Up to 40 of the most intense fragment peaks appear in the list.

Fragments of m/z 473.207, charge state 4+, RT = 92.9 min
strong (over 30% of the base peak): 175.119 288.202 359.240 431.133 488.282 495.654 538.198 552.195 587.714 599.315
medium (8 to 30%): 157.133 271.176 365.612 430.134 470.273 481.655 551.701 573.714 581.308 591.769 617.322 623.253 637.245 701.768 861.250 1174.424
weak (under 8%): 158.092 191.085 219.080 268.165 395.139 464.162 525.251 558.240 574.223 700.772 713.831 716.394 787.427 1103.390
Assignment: MSMNPFDEIAVEEAIR with a calcium ion in place of two protons (+37.947 Da); the site is not settled
Conf.: probable
Observed mass: 1888.799 Da
Marked peaks:
* 175.12 = y_1
* 288.20 = y_2
* 359.24 = y_3
* 488.28 = y_4
* 617.32 = y_5
* 716.39 = y_6
* 787.43 = y_7
* 591.77 = y_10(2+)
* 713.83 = y_12(2+)
* 219.08 = b_2
* 464.16 = b_4
* 861.25 = b_7
* 1103.39 = b_9
* 1174.42 = b_10
* 158.09 = y_1-NH3
* 271.18 = y_2-NH3
* 470.27 = y_4-H2O
* 599.32 = y_5-H2O
* 191.09 = a_2

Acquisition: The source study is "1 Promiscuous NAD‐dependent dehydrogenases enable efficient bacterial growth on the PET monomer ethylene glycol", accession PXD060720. The analysed material came from Paracoccus denitrificans SD1. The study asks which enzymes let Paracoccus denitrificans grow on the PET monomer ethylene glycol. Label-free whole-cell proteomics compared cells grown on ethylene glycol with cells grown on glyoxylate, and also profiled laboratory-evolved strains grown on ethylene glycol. Experimental condition: material: cells. enzyme=trypsin. These are HCD spectra acquired on Orbitrap Exploris 480.